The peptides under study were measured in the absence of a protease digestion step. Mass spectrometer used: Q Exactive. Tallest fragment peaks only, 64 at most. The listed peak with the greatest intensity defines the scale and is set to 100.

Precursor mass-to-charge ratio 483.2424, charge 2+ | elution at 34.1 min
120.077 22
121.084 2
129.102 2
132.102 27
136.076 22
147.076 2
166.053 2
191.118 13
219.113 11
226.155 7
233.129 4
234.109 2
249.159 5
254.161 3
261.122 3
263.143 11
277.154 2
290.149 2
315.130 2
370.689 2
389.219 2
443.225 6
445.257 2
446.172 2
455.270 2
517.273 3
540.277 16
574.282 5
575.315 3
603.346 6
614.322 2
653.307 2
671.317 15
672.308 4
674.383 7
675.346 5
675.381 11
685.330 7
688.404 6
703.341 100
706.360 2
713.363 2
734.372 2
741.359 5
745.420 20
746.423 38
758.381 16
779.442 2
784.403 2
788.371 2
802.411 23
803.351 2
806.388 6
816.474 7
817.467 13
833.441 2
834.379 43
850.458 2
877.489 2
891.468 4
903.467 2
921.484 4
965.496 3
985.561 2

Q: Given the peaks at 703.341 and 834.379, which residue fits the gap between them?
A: Here the gap is 131.038, a match for methionine (M) with its residue mass of 131.040.

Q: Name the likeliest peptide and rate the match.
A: YPKGAGEML (prob. 99%)

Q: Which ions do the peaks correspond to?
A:
y1	132.102
immonium Y	136.076
int PK	226.155
a2	233.129
b2	261.122
y2	263.143
int GAGE	315.130
b3	389.219
b5	517.273
int PKGAGE	540.277
a7	675.346
b7-H2O	685.330
b7	703.341
y8-H2O	784.403
y8	802.411
a8	806.388
b8	834.379

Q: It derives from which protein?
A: Anaphase-promoting complex subunit 16 (ANAPC16, Q96DE5), residues 38 to 46.

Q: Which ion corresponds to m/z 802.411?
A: The ion observed at m/z 802.411 is y8. It represents the last 8 residues (PKGAGEML), charge 1+.

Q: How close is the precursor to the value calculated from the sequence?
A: Calculated m/z 483.2417 implies an error of +1.5 ppm.